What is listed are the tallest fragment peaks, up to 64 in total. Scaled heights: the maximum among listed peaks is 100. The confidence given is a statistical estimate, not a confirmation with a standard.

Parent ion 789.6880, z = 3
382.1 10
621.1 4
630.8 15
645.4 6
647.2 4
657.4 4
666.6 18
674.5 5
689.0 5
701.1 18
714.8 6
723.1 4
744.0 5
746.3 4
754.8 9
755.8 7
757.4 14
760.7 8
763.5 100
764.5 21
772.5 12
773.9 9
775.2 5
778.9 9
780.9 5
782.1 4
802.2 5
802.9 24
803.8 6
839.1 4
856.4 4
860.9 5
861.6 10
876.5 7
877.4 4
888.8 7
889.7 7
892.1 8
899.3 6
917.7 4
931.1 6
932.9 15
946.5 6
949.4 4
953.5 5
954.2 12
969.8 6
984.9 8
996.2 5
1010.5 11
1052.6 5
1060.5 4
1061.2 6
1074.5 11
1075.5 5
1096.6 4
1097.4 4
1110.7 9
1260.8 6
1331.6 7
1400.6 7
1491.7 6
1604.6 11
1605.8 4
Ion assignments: no assignments
Sequences that fit: no peptide assigned
Measured neutral mass: 2366.042 Da

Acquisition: Taxon: Mus musculus. Sample conditions: strain: 4T1; material: extracellular vesicles; treatment: vehicle (cremophor); time: 72 h; medium: EV-depleted medium with 5% FBS. The spectra were recorded on LTQ Orbitrap Elite. Low-resolution MS/MS; allow 0.5 m/z on fragment masses.